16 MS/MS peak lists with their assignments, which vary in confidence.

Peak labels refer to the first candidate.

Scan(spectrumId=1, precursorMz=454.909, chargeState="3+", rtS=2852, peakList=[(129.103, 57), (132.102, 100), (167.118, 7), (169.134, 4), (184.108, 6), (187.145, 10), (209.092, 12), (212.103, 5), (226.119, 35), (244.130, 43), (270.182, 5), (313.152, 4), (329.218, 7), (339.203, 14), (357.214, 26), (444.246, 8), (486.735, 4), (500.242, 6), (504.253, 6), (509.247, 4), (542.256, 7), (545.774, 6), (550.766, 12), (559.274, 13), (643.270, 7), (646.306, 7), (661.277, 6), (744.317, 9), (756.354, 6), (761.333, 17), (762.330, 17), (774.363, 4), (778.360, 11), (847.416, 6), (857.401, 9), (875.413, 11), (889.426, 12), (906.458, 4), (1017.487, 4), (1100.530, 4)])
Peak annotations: 132.102 y1 +L, 244.130 b2 +DK, 357.214 b3 +I, 444.246 b4 +S, 559.274 b5 +D, 646.306 b6 +S, 761.333 b7 +D, 889.426 b8 +K, 1017.487 b9 +Q, 509.247 b9^2, 226.119 b2-18, 339.203 b3-18, 500.242 b9-18^2, 1100.530 b10-18, 550.766 b10-18^2, 329.218 a3
Likeliest peptide: DKISDSDKQTIL (high, 99%)
Modifications: none | Calculated monoisotopic mass: 1361.7038 Da

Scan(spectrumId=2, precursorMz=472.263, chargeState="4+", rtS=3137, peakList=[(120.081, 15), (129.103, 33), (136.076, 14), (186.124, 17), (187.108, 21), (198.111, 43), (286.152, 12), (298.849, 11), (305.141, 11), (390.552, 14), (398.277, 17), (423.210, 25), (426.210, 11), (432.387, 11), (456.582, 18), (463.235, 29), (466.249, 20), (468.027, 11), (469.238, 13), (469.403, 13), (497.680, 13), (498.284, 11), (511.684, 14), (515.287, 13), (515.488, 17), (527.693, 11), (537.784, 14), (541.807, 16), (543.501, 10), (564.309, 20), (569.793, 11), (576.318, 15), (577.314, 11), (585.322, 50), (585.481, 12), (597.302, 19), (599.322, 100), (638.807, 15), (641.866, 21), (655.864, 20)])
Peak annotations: 463.235 y4, 576.318 y5 +L, 599.322 b10^2, 655.864 b11^2 +L, 597.302 b5-17, 187.108 a2, 398.277 internal-LGKV
Likeliest peptide: DVDRKIRGQELLGKVC[Carbamidomethyl] (low, 60%)

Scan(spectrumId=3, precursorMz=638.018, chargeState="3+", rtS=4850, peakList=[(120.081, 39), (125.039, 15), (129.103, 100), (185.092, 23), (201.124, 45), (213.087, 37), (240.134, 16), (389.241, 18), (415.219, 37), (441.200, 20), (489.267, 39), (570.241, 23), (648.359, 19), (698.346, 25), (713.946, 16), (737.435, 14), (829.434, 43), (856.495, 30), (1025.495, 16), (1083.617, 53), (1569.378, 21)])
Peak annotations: 389.241 y3 +EKL, 829.434 y7, 415.219 y7^2, 856.495 b7, 1083.617 b9 +LN, 648.359 b11^2 +PD, 201.124 a2, 441.200 internal-PDID, 570.241 internal-PDIDE
Likeliest peptide: DLKRTLELNPDIDEKL (fairly high, 90%)
Modifications: none | Calculated monoisotopic mass: 1911.0313 Da

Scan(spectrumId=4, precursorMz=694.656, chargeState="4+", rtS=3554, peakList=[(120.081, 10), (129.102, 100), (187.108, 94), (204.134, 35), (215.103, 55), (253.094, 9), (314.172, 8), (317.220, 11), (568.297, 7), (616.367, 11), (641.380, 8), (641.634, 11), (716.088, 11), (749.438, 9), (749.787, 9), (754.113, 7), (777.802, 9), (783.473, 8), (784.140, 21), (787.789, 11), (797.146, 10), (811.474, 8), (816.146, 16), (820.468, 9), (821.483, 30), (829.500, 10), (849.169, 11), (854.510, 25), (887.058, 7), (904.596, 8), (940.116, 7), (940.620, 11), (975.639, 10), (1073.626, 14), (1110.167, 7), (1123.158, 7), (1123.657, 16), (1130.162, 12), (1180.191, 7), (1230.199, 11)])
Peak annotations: 204.134 y2 +KG, 317.220 y3 +I, 904.596 y17^2, 940.116 y18^2 +A, 975.639 y19^2 +A, 749.787 y21^3 +C[Carbamidomethyl]H, 783.473 y22^3 +T, 821.483 y23^3 +N, 616.367 y23^4, 854.510 y24^3 +V, 215.103 b2 +DV, 314.172 b3 +V, 1230.199 b23^2, 820.468 b23^3, 187.108 a2, 940.620 y18^2 M+1
Likeliest peptide: DVVNTC[Carbamidomethyl]HAAGISKKTVKLRPIAVIKG (fairly high, 90%)
Modifications: carbamidomethylation on C6 | Calculated monoisotopic mass: 2774.5953 Da | Protein match: RNA-splicing ligase RtcB homolog (LOC113508025, A0A7E5X325) | Protein's organism: Trichoplusia ni

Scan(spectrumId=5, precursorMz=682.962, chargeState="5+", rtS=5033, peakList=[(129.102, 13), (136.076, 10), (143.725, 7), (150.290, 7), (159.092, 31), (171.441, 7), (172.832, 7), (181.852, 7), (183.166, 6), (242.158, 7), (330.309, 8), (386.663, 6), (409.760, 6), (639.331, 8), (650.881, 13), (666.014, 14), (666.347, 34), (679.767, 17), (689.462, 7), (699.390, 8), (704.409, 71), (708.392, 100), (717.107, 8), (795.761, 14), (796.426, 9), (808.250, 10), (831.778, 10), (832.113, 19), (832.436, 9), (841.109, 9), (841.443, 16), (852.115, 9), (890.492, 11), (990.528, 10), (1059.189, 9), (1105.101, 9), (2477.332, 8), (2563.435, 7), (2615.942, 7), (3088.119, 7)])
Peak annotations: 704.409 y6, 890.492 y7 +W, 666.014 y16^3, 650.881 b11^2, 708.392 b12^2 +D, 841.109 b21^3, 699.390 b12-18^2, 159.092 immonium W, 841.443 b21^3 M+1
Likeliest peptide: DAKRLIGRKFDDPKIQQDMQHWPFRVVS (low, 60%)

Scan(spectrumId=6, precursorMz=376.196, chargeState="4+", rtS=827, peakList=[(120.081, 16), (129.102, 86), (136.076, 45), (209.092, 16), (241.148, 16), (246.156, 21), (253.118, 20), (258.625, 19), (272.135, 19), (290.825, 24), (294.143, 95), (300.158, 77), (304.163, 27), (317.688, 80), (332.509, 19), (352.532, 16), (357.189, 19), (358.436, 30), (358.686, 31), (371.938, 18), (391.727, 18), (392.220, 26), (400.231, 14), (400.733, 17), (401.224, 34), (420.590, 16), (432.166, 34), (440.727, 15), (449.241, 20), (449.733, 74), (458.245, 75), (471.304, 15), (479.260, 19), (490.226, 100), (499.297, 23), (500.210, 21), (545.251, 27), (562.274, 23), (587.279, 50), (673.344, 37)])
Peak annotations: 246.156 y2 +RA, 490.226 y4 +DE, 587.279 y5 +P, 294.143 y5^2, 479.260 y8^2 +KKN, 272.135 b2 +DR, 432.166 b3 +C[Carbamidomethyl], 545.251 b4 +L, 673.344 b5 +K, 401.224 b6^2 +K, 458.245 b7^2 +N, 357.189 y3-18, 392.220 b6-18^2, 449.241 b7-18^2, 449.733 b7-17^2, 371.938 p-17^4
Likeliest peptide: DRC[Carbamidomethyl]LKKNPDERA (high, 99%)
Modifications: carbamidomethylation on C3 | Calculated monoisotopic mass: 1500.7467 Da | Protein match: mitogen-activated protein kinase kinase (LOC113503523, A0A7E5WKY4) | Protein's organism: Trichoplusia ni

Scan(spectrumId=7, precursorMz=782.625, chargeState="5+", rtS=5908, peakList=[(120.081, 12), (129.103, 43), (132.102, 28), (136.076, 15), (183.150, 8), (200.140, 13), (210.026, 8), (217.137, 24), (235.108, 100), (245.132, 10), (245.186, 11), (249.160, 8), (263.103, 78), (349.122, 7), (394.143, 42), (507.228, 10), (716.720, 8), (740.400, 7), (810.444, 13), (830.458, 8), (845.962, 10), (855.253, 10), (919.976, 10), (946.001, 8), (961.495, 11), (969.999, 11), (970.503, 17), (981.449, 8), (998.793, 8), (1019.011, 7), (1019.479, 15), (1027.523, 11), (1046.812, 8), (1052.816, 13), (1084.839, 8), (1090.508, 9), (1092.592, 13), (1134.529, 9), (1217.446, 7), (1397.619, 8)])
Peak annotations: 810.444 y16^2, 845.962 y17^2 +A, 946.001 y19^2 +EA, 716.720 b19^3, 740.400 b20^3 +A, 961.495 b27^3, 830.458 b15-18^2, 136.076 immonium Y
Likeliest peptide: DRKANVEHRAKTGLTPLMEAASGGYVEVGRVLLDKGA (low, 60%)

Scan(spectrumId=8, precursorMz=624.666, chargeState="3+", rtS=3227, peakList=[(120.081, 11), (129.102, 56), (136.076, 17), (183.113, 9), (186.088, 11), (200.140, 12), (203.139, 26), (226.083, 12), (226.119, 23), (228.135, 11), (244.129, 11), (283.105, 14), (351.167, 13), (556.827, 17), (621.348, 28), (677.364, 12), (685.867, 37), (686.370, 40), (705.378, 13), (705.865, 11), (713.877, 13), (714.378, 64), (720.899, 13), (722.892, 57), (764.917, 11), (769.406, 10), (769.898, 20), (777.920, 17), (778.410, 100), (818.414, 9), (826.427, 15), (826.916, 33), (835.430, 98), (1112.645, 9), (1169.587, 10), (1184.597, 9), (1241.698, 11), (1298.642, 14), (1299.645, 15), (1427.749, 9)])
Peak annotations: 203.139 y2 +LA, 686.370 y12^2, 244.129 b2 +DK, 1112.645 b9, 556.827 b9^2, 1241.698 b10 +E, 621.348 b10^2, 685.867 b11^2 +E, 1427.749 b12 +G, 714.378 b12^2, 778.410 b13^2 +Q, 835.430 b14^2 +N, 226.119 b2-18, 677.364 b11-17^2, 705.378 b12-18^2, 705.865 b12-17^2, 769.406 b13-18^2, 769.898 b13-17^2, 826.427 b14-18^2, 826.916 b14-17^2, 186.088 internal-GQ, 200.140 internal-NL-28, 228.135 internal-NL
Likeliest peptide: DKKELTRLQEEGQNLA (high, 98%)
Modifications: none | Calculated monoisotopic mass: 1870.9749 Da | Protein match: Rho GTPase-activating protein 190 isoform X1 (LOC113498072, A0A7E5VZJ4) | Protein's organism: Trichoplusia ni

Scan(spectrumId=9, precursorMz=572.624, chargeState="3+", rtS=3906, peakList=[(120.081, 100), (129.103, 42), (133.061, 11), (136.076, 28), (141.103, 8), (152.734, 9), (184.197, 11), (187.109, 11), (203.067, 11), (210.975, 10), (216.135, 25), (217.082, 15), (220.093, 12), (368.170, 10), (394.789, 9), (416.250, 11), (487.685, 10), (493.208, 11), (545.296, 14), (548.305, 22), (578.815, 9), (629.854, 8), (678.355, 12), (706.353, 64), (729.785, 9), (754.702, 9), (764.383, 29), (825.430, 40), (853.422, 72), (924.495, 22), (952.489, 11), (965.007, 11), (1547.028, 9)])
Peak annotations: 133.061 y1 +N, 220.093 y2 +S, 548.305 y5 +SKI, 764.383 y7 +SE, 706.353 b6, 853.422 b7 +F, 952.489 b8 +V, 203.067 y2-17, 678.355 a6, 825.430 a7, 924.495 a8, 187.109 internal-VS, 216.135 internal-SK, 217.082 internal-SE, 416.250 internal-SKIS, 120.081 immonium F, 136.076 immonium Y
Likeliest peptide: DLRGTYFVSESKISN (fairly high, 90%)
Modifications: none | Calculated monoisotopic mass: 1714.8526 Da | Protein match: Kinesin-like protein KIF20B isoform X1 (LOC113499871, A0A7E5W7P1) | Protein's organism: Trichoplusia ni

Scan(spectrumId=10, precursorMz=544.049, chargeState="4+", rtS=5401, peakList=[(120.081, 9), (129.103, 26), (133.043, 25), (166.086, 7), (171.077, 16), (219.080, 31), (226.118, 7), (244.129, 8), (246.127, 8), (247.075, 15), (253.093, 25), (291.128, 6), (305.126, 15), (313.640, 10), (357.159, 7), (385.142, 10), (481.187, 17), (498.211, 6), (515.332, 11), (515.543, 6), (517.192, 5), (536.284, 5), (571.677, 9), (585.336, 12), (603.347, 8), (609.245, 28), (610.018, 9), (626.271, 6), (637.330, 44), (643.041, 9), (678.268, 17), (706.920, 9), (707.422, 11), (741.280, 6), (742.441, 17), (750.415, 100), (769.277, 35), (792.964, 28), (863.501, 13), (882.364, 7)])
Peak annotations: 515.332 y4, 706.920 y13^2, 742.441 y14^2 +A, 792.964 y15^2 +T, 571.677 y16^3 +K, 610.018 y17^3 +D, 643.041 y18^3 +V, 247.075 b2 +DM, 219.080 a2, 707.422 y13^2 M+1
Likeliest peptide: DMVDKTAGLARDVSAKVRQL (fairly high, 90%)
Modifications: none | Calculated monoisotopic mass: 2172.1685 Da | Protein match: Conserved oligomeric Golgi complex subunit 4 (LOC113501375, A0A7E5WCD6) | Protein's organism: Trichoplusia ni

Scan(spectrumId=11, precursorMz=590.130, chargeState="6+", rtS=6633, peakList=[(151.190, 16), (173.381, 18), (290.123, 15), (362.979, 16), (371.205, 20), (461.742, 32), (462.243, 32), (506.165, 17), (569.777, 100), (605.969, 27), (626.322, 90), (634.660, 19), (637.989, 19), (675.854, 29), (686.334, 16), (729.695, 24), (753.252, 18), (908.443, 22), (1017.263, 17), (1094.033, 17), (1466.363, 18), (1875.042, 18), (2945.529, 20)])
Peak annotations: 461.742 y7^2, 569.777 y9^2 +TD, 626.322 y10^2 +I, 675.854 y11^2 +V, 908.443 b15^2, 605.969 b15^3, 290.123 y4-17^2, 462.243 y7^2 M+1
Likeliest peptide: DRQGDWNTRTKITQDLEQVITDGLRRYEE (low, 60%)

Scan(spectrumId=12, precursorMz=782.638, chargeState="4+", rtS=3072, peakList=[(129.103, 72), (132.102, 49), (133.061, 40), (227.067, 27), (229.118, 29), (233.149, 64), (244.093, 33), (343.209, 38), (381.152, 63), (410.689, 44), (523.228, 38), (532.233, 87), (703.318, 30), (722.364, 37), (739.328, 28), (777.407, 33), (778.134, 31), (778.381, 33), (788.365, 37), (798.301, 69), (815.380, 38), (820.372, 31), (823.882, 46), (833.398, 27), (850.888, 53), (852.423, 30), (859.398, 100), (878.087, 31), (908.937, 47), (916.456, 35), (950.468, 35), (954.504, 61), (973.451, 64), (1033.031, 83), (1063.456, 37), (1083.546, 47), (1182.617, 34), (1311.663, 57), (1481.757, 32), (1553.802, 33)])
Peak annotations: 132.102 y1 +L, 233.149 y2 +T, 954.504 y8, 1083.546 y9 +E, 1182.617 y10 +V, 1311.663 y11 +E, 1481.757 y13 +AV, 1033.031 y19^2, 777.407 y21^3 +HK, 916.456 y25^3, 244.093 b2 +DQ, 381.152 b3 +H, 798.301 b7, 1063.456 b9 +HK, 532.233 b9^2, 788.365 b14^2, 823.882 b15^2 +A, 859.398 b16^2 +A, 908.937 b17^2 +V, 973.451 b18^2 +E, 227.067 b2-17, 523.228 b9-18^2, 850.888 b16-17^2, 778.134 p-18^4, 778.381 p-17^4, 229.118 internal-VE
Likeliest peptide: DQHTNSDHKPTNTVAAVEVENNKHVETL (fairly high, 90%)
Modifications: none | Calculated monoisotopic mass: 3126.4966 Da

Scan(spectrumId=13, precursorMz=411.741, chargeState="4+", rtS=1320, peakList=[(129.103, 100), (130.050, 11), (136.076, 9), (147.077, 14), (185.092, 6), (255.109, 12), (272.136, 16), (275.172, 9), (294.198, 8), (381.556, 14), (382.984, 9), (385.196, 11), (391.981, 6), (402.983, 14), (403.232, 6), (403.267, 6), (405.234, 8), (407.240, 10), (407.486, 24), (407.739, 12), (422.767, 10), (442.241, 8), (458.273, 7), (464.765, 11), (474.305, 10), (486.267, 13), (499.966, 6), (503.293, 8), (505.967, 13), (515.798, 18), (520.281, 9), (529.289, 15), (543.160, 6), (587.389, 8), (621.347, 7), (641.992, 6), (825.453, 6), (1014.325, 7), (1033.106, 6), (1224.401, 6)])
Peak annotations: 147.077 y1 +Q, 275.172 y2 +K, 403.267 y3 +K, 474.305 y4 +A, 587.389 y5 +L, 294.198 y5^2, 422.767 y7^2 +KE, 515.798 y9^2 +GE, 458.273 y12^3 +LTK, 382.984 y13^4 +R, 272.136 b2 +DR, 486.267 b4 +LT, 464.765 b8^2, 529.289 b9^2 +E, 621.347 b11^2 +LA, 499.966 b13^3 +KK, 130.050 y1-17, 255.109 b2-17, 520.281 b9-18^2, 407.240 p-18^4, 407.486 p-17^4, 407.739 p-17^4 M+1
Likeliest peptide: DRLTKGEKELAKKQ (high, 99%)
Modifications: none | Calculated monoisotopic mass: 1642.9366 Da | Protein match: Liprin-alpha-1 isoform X1 (LOC113500255, A0A7E5W8E7) | Protein's organism: Trichoplusia ni

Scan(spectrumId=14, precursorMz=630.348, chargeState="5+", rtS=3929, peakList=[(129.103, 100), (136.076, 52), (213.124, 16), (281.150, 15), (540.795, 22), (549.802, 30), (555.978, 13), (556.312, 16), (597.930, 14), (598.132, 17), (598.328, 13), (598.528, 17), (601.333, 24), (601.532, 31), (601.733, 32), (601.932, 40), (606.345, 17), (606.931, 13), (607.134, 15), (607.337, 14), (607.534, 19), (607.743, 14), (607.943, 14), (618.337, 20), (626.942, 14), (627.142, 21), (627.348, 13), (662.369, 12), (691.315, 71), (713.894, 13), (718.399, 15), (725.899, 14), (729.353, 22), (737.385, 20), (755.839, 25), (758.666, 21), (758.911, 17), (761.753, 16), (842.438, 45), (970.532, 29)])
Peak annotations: 281.150 y2 +YV, 737.385 y6, 618.337 y11^2, 725.899 y13^2 +SK, 555.978 y15^3 +SK, 607.337 y27^5, 729.353 b6, 842.438 b7 +L, 970.532 b8 +K, 549.802 b9^2 +Q, 606.345 b10^2 +I, 761.753 b21^3, 540.795 b9-18^2, 626.942 p-17^5, 136.076 immonium Y, 556.312 y15^3 M+1, 607.534 y27^5 M+1, 627.142 p-17^5 M+1, 627.348 p-17^5 M+2
Likeliest peptide: DNRELTLKQIAAESKSKAIADKAKEQYV (fairly high, 90%)
Modifications: none | Calculated monoisotopic mass: 3146.6935 Da | Protein match: Gastrula zinc finger protein xFG20-1-like isoform X2 (LOC113505463, A0A7E5WUL1) | Protein's organism: Trichoplusia ni

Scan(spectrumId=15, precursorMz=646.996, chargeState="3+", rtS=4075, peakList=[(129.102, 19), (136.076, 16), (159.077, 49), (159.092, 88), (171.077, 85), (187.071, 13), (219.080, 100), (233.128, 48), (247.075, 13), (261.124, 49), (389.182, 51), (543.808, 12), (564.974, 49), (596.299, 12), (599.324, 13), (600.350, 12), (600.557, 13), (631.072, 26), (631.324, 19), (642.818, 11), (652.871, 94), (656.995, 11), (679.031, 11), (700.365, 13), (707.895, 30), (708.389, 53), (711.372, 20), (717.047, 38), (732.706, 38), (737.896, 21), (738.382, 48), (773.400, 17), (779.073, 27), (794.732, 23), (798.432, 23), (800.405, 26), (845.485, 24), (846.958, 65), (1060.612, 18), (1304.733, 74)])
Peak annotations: 845.485 y8, 1060.612 y10 +SK, 1304.733 y12 +PF, 652.871 y12^2, 798.432 y14^2 +YQ, 846.958 y15^2 +P, 564.974 y15^3, 247.075 b2 +DM, 707.895 y13-18^2, 708.389 y13-17^2, 219.080 a2, 389.182 internal-PYQ, 136.076 immonium Y
Likeliest peptide: DMPYQPFSKGDRLGKIS (fairly high, 90%)
Modifications: none | Calculated monoisotopic mass: 1937.9669 Da | Protein match: Eukaryotic translation initiation factor 3 subunit D (LOC113492047, A0A7E5VA16) | Protein's organism: Trichoplusia ni

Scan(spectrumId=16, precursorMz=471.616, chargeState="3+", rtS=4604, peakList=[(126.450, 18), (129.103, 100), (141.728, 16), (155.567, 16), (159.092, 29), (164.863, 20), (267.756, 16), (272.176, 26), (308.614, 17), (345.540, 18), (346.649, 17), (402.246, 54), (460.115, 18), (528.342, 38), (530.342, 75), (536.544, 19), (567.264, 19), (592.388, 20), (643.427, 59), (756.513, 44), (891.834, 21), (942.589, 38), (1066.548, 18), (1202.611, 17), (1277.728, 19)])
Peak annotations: 402.246 y3 +NIR, 530.342 y4 +K, 643.427 y5 +L, 756.513 y6 +L, 942.589 y7 +W, 528.342 y8^2 +I, 592.388 y9^2 +K, 159.092 immonium W
Likeliest peptide: DNKIWLLKNIR (high, 99%)
Modifications: none | Calculated monoisotopic mass: 1411.8300 Da | Protein match: Stress-activated map kinase-interacting protein 1 (LOC113494528, A0A7E5VK86) | Protein's organism: Trichoplusia ni

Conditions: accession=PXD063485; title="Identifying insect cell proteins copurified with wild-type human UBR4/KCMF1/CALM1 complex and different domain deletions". The material is from Trichoplusia ni. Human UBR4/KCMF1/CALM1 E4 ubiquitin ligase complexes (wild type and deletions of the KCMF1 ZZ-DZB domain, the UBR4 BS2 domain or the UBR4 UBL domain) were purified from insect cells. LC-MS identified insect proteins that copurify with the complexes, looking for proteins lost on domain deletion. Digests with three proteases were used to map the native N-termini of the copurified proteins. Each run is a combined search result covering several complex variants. Sample conditions: strain: High Five cells; material: purified recombinant human UBR4/KCMF1/CALM1 complex with copurified insect proteins; extract: HisTrap affinity and size-exclusion purification. The protease here was Asp-N. MS/MS on Orbitrap Exploris 480, fragmentation by HCD.